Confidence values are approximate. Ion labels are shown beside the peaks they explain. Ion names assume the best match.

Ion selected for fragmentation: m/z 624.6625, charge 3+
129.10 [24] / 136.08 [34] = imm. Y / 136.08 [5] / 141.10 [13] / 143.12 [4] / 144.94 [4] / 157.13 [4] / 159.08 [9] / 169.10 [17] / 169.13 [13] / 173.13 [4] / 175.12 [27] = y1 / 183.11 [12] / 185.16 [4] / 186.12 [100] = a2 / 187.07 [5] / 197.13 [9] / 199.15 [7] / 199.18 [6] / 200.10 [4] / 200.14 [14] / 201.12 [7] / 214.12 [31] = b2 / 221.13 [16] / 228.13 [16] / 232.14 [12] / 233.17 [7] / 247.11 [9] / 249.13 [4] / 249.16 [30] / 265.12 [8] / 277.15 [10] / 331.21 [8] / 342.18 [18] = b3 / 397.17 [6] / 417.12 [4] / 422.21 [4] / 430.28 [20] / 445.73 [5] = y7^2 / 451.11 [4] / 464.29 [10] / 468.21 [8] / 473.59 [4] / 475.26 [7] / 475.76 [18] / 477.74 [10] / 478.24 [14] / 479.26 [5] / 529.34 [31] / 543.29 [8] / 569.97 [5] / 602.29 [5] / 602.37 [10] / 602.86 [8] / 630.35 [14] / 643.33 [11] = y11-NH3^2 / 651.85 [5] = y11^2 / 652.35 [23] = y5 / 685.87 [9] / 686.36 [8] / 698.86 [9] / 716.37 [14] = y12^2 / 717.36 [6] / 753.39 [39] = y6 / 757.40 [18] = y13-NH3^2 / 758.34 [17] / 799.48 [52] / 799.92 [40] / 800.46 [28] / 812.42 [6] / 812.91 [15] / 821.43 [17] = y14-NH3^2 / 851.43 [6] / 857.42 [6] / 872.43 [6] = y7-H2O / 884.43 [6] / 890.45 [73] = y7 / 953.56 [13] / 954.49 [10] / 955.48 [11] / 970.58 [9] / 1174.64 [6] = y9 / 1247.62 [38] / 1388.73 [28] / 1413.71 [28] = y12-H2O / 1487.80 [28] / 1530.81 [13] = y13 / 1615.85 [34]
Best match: NVQVEGALK(+43.01)HTSYLNR
Confidence in the match: probable, 90%
Molecular formula: C80H130N26O26
Error: +0.4 ppm
Bonds covered: 9 of 15
Observed mass: 1870.966 Da

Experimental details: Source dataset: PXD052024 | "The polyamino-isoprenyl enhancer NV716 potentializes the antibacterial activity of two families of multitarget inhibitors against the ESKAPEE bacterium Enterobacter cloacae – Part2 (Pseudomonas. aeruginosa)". Species: Pseudomonas aeruginosa BWHPSA046. Experimental condition: strain: PAO1; material: total cell lysate; extract: streptavidin enrichment of desthiobiotin-clicked proteins. Proteolytic enzyme: trypsin. Spectra were acquired on Q Exactive Plus. Note that fragments of known charge are reported as if singly charged.